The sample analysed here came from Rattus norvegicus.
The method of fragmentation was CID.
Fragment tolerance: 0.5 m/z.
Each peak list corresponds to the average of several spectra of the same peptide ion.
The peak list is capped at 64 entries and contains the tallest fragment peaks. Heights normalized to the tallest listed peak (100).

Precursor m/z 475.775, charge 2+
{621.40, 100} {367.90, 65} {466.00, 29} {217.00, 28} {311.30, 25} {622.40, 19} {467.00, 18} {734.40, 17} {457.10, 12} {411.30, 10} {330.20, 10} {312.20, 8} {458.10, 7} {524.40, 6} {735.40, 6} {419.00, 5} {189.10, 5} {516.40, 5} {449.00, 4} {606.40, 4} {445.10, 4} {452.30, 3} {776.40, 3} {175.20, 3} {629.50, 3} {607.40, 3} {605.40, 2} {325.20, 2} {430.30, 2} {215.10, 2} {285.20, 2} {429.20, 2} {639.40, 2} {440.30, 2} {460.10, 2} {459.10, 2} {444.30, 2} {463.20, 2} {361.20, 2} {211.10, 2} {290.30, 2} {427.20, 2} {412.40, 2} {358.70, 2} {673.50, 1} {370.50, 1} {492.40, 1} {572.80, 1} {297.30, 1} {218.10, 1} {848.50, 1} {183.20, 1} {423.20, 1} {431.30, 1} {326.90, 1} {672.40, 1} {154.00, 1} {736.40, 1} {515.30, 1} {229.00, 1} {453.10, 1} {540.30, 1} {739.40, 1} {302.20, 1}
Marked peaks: 175.20 (y1) | 189.10 (a2) | 217.00 (b2) | 311.30 (y5^2+) | 330.20 (b3) | 367.90 (y6^2+) | 411.30 (y3) | 412.40 (y3 isotope) | 524.40 (y4) | 621.40 (y5) | 622.40 (y5 isotope) | 639.40 (b6) | 734.40 (y6) | 735.40 (y6 isotope) | 776.40 (b7)
Peptide call: SELPIVHR
Probability: 99%
Close rivals: nothing close
Formula: C42H71N13O12; Matched intensity: 65%; Protein: Ig gamma-2A chain C region (Igg-2a, P20760); Organism: Rattus norvegicus; Order not fixed by the main ion series: S1-E2